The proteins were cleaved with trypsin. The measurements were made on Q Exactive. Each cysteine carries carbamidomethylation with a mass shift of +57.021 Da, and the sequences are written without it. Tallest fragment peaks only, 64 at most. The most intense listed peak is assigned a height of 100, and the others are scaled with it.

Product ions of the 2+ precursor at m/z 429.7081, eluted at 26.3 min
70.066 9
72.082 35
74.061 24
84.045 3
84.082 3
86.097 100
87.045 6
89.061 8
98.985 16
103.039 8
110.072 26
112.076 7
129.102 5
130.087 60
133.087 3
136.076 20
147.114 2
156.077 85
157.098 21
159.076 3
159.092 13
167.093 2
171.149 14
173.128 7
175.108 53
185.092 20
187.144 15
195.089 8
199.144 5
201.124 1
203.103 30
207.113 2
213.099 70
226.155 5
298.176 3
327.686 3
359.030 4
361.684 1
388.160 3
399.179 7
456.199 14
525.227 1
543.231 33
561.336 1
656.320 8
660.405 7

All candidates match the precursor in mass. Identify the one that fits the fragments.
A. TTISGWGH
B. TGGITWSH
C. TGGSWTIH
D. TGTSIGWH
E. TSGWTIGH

Choice A, TTISGWGH.

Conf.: 99%
Annotation: 156.077 y1, 213.099 y2, 399.179 y3, 456.199 y4, 543.231 y5, 656.320 y6, 203.103 b2, 195.089 y2-H2O, 525.227 y5-H2O, 185.092 b2-H2O, 298.176 b3-H2O, 74.061 a1, 175.108 a2, 173.128 int IS-CO, 201.124 int IS, 388.160 int SGWG, 86.097 immonium L/I, 110.072 immonium H, 159.092 immonium W